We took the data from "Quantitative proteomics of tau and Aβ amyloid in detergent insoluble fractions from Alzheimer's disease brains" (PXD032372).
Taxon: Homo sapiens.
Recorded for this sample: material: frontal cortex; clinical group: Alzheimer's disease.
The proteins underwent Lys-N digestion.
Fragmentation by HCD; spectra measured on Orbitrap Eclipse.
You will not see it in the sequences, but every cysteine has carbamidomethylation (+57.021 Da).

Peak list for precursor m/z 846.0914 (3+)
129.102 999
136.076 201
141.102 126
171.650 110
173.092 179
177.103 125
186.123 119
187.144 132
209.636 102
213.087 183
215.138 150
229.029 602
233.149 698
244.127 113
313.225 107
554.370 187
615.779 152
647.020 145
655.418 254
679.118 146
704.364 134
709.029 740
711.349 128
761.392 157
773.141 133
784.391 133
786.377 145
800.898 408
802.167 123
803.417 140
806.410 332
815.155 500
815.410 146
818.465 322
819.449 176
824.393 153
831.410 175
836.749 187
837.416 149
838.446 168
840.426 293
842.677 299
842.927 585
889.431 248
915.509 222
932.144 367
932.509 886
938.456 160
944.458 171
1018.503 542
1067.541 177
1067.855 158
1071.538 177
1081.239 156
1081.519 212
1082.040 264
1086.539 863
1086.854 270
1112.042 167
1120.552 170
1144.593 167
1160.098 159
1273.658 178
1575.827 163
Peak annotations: {"233.149": "y2+", "313.225": "b3+", "554.370": "b5+", "655.418": "b6+", "818.465": "b7+", "932.509": "b8+", "1144.593": "b10+", "1273.658": "b11+", "1575.827": "b14+", "1081.519": "b19++", "215.138": "y2-H2O+", "944.458": "y9-NH3+", "1071.538": "y10-H2O+", "915.509": "b8-NH3+", "840.426": "precursor-NH3+++", "136.076": "imm. Y"}
Peptide call: KAIQLTYNPDESSKPNM[Oxidation]IDAATL
Conf.: 90%
Modifications: oxidation on M17
Chemical formula: C109H178N28O39S
Theoretical neutral mass: 2535.2527 Da
Explained intensity: 27%
Backbone bonds with an ion: 10 of 22
Protein: Fibrinogen gamma chain (FGG, P02679)
Residues: 88-110
Organism: Homo sapiens
Neutral mass: 2535.252 Da